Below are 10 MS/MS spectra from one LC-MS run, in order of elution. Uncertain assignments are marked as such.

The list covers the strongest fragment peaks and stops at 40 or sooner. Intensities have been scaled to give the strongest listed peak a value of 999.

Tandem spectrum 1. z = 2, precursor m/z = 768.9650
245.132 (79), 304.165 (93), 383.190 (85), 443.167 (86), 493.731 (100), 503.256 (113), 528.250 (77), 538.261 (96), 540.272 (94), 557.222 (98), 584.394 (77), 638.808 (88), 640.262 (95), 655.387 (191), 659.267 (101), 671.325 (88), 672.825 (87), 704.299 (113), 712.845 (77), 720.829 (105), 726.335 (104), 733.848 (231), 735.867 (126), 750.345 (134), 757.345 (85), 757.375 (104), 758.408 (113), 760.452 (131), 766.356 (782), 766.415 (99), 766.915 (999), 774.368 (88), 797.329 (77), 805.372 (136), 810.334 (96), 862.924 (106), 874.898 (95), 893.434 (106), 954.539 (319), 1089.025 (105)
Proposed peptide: KVLNKPVEIQVGGR, 0.60
Assignments:
245.132 79 unknown
304.165 93 unknown
383.190 85 unknown
443.167 86 unknown
493.731 100 unknown
503.256 113 unknown
528.250 77 unknown
538.261 96 unknown
540.272 94 unknown
557.222 98 unknown
584.394 77 unknown
638.808 88 unknown
640.262 95 unknown
655.387 191 y12(2+)
659.267 101 unknown
671.325 88 unknown
672.825 87 unknown
704.299 113 unknown
712.845 77 unknown
720.829 105 unknown
726.335 104 unknown
733.848 231 unknown
735.867 126 unknown
750.345 134 unknown
757.345 85 unknown
757.375 104 unknown
758.408 113 y7
760.452 131 parent-17(2+)
766.356 782 unknown
766.415 99 unknown
766.915 999 unknown
774.368 88 unknown
797.329 77 unknown
805.372 136 unknown
810.334 96 unknown
862.924 106 unknown
874.898 95 unknown
893.434 106 unknown
954.539 319 y9
1089.025 105 unknown

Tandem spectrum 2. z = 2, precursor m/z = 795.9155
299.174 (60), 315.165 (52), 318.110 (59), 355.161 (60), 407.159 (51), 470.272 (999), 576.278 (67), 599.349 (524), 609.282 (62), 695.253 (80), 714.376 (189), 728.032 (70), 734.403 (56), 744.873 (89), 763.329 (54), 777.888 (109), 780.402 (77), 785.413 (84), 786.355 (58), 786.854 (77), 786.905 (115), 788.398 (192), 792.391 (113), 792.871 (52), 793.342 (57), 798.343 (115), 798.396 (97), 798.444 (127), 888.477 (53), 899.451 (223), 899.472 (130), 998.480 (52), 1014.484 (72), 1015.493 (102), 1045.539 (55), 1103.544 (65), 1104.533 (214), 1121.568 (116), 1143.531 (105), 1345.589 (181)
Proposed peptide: QLVDHVNVTDPPTR, 0.60
Assignments:
299.174 60 unknown
315.165 52 internal NVT
318.110 59 unknown
355.161 60 unknown
407.159 51 unknown
470.272 999 y4
576.278 67 b5-17
599.349 524 unknown
609.282 62 unknown
695.253 80 unknown
714.376 189 unknown
728.032 70 unknown
734.403 56 unknown
744.873 89 unknown
763.329 54 unknown
777.888 109 unknown
780.402 77 unknown
785.413 84 y7
786.355 58 unknown
786.854 77 unknown
786.905 115 parent-18(2+)
788.398 192 b7-18
792.391 113 unknown
792.871 52 unknown
793.342 57 unknown
798.343 115 unknown
798.396 97 unknown
798.444 127 unknown
888.477 53 unknown
899.451 223 y8
899.472 130 unknown
998.480 52 unknown
1014.484 72 unknown
1015.493 102 unknown
1045.539 55 unknown
1103.544 65 b10-18
1104.533 214 b10-17
1121.568 116 b10
1143.531 105 unknown
1345.589 181 unknown

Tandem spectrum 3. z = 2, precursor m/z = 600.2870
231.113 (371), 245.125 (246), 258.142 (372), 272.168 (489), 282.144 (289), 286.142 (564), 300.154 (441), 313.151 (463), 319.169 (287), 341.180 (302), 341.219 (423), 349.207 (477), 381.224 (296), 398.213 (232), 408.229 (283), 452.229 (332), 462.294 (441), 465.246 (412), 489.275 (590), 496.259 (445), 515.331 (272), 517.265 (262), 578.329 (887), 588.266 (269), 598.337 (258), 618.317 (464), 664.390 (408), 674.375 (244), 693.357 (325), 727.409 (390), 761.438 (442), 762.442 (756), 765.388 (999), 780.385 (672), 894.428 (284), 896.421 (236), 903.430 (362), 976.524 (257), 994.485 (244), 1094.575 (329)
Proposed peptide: GFTNSDLGNFK, 0.99
Bonds covered: 6 of 10; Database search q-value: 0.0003
Assignments:
231.113 371 unknown
245.125 246 unknown
258.142 372 unknown
272.168 489 unknown
282.144 289 unknown
286.142 564 unknown
300.154 441 unknown
313.151 463 unknown
319.169 287 unknown
341.180 302 unknown
341.219 423 unknown
349.207 477 unknown
381.224 296 unknown
398.213 232 unknown
408.229 283 y3
452.229 332 unknown
462.294 441 unknown
465.246 412 y4
489.275 590 unknown
496.259 445 unknown
515.331 272 unknown
517.265 262 unknown
578.329 887 y5
588.266 269 unknown
598.337 258 unknown
618.317 464 unknown
664.390 408 unknown
674.375 244 unknown
693.357 325 y6
727.409 390 unknown
761.438 442 unknown
762.442 756 unknown
765.388 999 unknown
780.385 672 y7
894.428 284 y8
896.421 236 unknown
903.430 362 unknown
976.524 257 unknown
994.485 244 unknown
1094.575 329 unknown

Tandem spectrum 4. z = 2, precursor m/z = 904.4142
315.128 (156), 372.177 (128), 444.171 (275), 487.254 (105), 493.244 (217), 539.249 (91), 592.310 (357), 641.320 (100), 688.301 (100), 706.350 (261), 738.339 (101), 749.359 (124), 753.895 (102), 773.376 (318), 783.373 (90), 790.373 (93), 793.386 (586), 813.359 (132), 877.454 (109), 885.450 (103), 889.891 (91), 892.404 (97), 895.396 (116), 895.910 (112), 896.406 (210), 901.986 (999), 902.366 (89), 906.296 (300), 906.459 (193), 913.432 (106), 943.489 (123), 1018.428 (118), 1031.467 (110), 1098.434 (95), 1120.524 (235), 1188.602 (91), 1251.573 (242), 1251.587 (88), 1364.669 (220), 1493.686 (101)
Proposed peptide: NAEELMDENAVVMQSK, 0.90
Bonds covered: 6 of 15; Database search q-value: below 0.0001
Assignments:
315.128 156 b3
372.177 128 internal EEL
444.171 275 b4
487.254 105 unknown
493.244 217 y4
539.249 91 b5-18
592.310 357 y5
641.320 100 unknown
688.301 100 b6
706.350 261 unknown
738.339 101 y13-18(2+)
749.359 124 unknown
753.895 102 unknown
773.376 318 unknown
783.373 90 unknown
790.373 93 unknown
793.386 586 unknown
813.359 132 unknown
877.454 109 unknown
885.450 103 unknown
889.891 91 unknown
892.404 97 unknown
895.396 116 parent-18(2+)
895.910 112 parent-17(2+)
896.406 210 parent-17(2+) iso1
901.986 999 unknown
902.366 89 unknown
906.296 300 unknown
906.459 193 unknown
913.432 106 unknown
943.489 123 unknown
1018.428 118 unknown
1031.467 110 unknown
1098.434 95 unknown
1120.524 235 y10
1188.602 91 unknown
1251.573 242 y11
1251.587 88 unknown
1364.669 220 y12
1493.686 101 y13

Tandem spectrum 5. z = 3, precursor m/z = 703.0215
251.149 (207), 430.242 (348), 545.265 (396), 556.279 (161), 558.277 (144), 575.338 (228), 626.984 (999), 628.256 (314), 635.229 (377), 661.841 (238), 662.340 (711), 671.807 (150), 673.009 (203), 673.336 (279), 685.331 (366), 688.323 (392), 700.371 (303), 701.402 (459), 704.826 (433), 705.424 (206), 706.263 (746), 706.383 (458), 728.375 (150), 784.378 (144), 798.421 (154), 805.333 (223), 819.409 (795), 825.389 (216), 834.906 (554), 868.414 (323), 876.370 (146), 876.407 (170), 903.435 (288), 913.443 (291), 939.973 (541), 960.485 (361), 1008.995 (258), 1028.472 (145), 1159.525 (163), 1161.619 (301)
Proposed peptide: VEPITNMPLSSIHPDSVDR, 0.90
Bonds covered: 6 of 18; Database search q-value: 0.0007
Assignments:
251.149 207 unknown
430.242 348 unknown
545.265 396 unknown
556.279 161 unknown
558.277 144 unknown
575.338 228 unknown
626.984 999 y17(3+)
628.256 314 unknown
635.229 377 unknown
661.841 238 y12(2+)
662.340 711 unknown
671.807 150 unknown
673.009 203 unknown
673.336 279 unknown
685.331 366 unknown
688.323 392 y6
700.371 303 unknown
701.402 459 unknown
704.826 433 unknown
705.424 206 unknown
706.263 746 unknown
706.383 458 unknown
728.375 150 unknown
784.378 144 y14(2+)
798.421 154 unknown
805.333 223 unknown
819.409 795 unknown
825.389 216 y7
834.906 554 y15(2+)
868.414 323 unknown
876.370 146 unknown
876.407 170 unknown
903.435 288 unknown
913.443 291 unknown
939.973 541 y17(2+)
960.485 361 unknown
1008.995 258 unknown
1028.472 145 unknown
1159.525 163 unknown
1161.619 301 unknown

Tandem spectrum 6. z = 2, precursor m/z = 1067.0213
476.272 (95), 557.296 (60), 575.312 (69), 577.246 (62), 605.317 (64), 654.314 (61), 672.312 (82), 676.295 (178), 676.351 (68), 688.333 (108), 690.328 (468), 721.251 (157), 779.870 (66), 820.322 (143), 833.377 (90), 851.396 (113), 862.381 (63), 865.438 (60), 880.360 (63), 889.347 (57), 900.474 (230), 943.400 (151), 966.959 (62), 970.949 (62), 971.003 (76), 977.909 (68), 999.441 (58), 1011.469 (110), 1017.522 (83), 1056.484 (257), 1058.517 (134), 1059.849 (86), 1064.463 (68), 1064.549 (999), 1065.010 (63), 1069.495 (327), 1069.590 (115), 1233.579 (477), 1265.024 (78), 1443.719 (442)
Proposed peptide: ISSSSLDPLPQANM(+15.99)AEDLTK, 0.90
Bonds covered: 7 of 19; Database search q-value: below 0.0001
Assignments:
476.272 95 y4
557.296 60 b6-18
575.312 69 b6
577.246 62 unknown
605.317 64 y5
654.314 61 unknown
672.312 82 b7-18
676.295 178 unknown
676.351 68 y6
688.333 108 unknown
690.328 468 b7
721.251 157 unknown
779.870 66 y14(2+)
820.322 143 unknown
833.377 90 unknown
851.396 113 unknown
862.381 63 unknown
865.438 60 unknown
880.360 63 unknown
889.347 57 unknown
900.474 230 b9
943.400 151 unknown
966.959 62 y18(2+)
970.949 62 unknown
971.003 76 unknown
977.909 68 unknown
999.441 58 unknown
1011.469 110 unknown
1017.522 83 unknown
1056.484 257 unknown
1058.517 134 parent-17(2+)
1059.849 86 unknown
1064.463 68 unknown
1064.549 999 unknown
1065.010 63 unknown
1069.495 327 unknown
1069.590 115 unknown
1233.579 477 y11
1265.024 78 unknown
1443.719 442 y13

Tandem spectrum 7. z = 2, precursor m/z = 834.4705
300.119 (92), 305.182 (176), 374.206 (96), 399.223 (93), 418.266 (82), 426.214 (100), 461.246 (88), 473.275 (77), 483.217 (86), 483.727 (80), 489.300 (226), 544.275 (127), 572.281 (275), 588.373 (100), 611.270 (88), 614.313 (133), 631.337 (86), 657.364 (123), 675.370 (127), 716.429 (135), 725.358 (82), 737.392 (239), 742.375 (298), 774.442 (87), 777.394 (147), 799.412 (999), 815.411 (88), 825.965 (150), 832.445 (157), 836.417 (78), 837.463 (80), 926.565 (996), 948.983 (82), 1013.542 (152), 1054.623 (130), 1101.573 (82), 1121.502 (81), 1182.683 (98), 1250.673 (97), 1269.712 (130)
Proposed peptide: LGLDSQQPIQVAIASK, 0.99
Bonds covered: 9 of 15; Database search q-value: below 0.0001
Assignments:
300.119 92 unknown
305.182 176 y3
374.206 96 unknown
399.223 93 b4
418.266 82 y4
426.214 100 unknown
461.246 88 unknown
473.275 77 unknown
483.217 86 unknown
483.727 80 unknown
489.300 226 y5
544.275 127 unknown
572.281 275 unknown
588.373 100 y6
611.270 88 unknown
614.313 133 b6
631.337 86 unknown
657.364 123 unknown
675.370 127 unknown
716.429 135 y7
725.358 82 unknown
737.392 239 unknown
742.375 298 b7
774.442 87 unknown
777.394 147 unknown
799.412 999 unknown
815.411 88 unknown
825.965 150 unknown
832.445 157 unknown
836.417 78 unknown
837.463 80 unknown
926.565 996 y9
948.983 82 unknown
1013.542 152 unknown
1054.623 130 y10
1101.573 82 unknown
1121.502 81 unknown
1182.683 98 y11
1250.673 97 b12
1269.712 130 y12

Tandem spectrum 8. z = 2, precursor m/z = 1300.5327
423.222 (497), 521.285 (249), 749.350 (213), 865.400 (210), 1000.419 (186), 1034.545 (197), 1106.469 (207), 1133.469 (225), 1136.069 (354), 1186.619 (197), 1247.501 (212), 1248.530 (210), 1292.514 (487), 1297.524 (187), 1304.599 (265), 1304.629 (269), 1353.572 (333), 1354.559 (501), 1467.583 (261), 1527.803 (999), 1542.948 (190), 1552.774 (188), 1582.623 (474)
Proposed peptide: SDADSINTDVNDPNDDYYYFEK, 0.60
Assignments:
423.222 497 y3
521.285 249 unknown
749.350 213 y5
865.400 210 unknown
1000.419 186 b10-18
1034.545 197 unknown
1106.469 207 y18(2+)
1133.469 225 unknown
1136.069 354 unknown
1186.619 197 unknown
1247.501 212 b12
1248.530 210 unknown
1292.514 487 unknown
1297.524 187 unknown
1304.599 265 unknown
1304.629 269 unknown
1353.572 333 y10
1354.559 501 unknown
1467.583 261 unknown
1527.803 999 unknown
1542.948 190 unknown
1552.774 188 unknown
1582.623 474 y12

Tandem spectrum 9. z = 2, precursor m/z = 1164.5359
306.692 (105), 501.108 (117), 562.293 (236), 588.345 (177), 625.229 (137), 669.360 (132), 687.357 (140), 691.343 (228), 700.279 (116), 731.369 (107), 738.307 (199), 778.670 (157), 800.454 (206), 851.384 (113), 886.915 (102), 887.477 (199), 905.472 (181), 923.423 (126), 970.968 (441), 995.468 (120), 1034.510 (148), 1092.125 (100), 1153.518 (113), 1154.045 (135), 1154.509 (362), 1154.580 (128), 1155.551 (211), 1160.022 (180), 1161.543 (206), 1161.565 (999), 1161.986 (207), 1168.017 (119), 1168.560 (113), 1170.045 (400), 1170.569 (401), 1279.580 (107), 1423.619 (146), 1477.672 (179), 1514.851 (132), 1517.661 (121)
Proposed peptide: MGYASDLLAENEELTEGSAATR, 0.90
Bonds covered: 7 of 21; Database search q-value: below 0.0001
Assignments:
306.692 105 unknown
501.108 117 unknown
562.293 236 y6
588.345 177 unknown
625.229 137 b6
669.360 132 unknown
687.357 140 unknown
691.343 228 y7
700.279 116 unknown
731.369 107 unknown
738.307 199 b7
778.670 157 unknown
800.454 206 unknown
851.384 113 b8
886.915 102 unknown
887.477 199 unknown
905.472 181 y9
923.423 126 unknown
970.968 441 unknown
995.468 120 unknown
1034.510 148 y10
1092.125 100 unknown
1153.518 113 unknown
1154.045 135 unknown
1154.509 362 unknown
1154.580 128 unknown
1155.551 211 parent-18(2+)
1160.022 180 unknown
1161.543 206 unknown
1161.565 999 unknown
1161.986 207 unknown
1168.017 119 unknown
1168.560 113 unknown
1170.045 400 unknown
1170.569 401 unknown
1279.580 107 unknown
1423.619 146 b13
1477.672 179 y14
1514.851 132 unknown
1517.661 121 unknown

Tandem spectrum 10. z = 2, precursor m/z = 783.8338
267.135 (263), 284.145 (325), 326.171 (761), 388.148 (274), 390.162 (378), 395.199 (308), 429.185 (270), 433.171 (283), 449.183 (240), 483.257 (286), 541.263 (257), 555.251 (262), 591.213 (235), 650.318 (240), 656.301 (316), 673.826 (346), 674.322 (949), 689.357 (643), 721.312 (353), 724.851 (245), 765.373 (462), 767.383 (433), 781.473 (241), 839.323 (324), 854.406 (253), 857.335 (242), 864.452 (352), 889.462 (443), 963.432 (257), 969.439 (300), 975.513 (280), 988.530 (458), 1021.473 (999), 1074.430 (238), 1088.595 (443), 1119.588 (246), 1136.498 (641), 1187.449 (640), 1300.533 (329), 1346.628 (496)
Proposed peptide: EASYEGGYSENLFT, 0.60
Assignments:
267.135 263 y2
284.145 325 unknown
326.171 761 unknown
388.148 274 unknown
390.162 378 unknown
395.199 308 unknown
429.185 270 unknown
433.171 283 b4-18
449.183 240 unknown
483.257 286 unknown
541.263 257 unknown
555.251 262 unknown
591.213 235 unknown
650.318 240 unknown
656.301 316 unknown
673.826 346 unknown
674.322 949 unknown
689.357 643 unknown
721.312 353 unknown
724.851 245 unknown
765.373 462 unknown
767.383 433 unknown
781.473 241 unknown
839.323 324 b8-18
854.406 253 unknown
857.335 242 b8
864.452 352 unknown
889.462 443 unknown
963.432 257 unknown
969.439 300 y9-18
975.513 280 unknown
988.530 458 unknown
1021.473 999 unknown
1074.430 238 unknown
1088.595 443 unknown
1119.588 246 unknown
1136.498 641 unknown
1187.449 640 b11
1300.533 329 b12
1346.628 496 unknown

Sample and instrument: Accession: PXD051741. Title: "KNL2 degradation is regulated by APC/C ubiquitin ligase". Species of origin: Arabidopsis thaliana. GS-tagged KNL2 was affinity-purified on IgG magnetic beads from PSB-D cell extracts, separated by SDS-PAGE, and the gel lanes were sliced and digested in-gel with trypsin. Peptides were run on a C18 nanoLC coupled to a maXis plus UHR-QTOF with DDA and CID. Experimental condition: extract: IgG bead affinity purification, in-gel tryptic digest. Cleaved with trypsin. MS/MS acquired on maXis.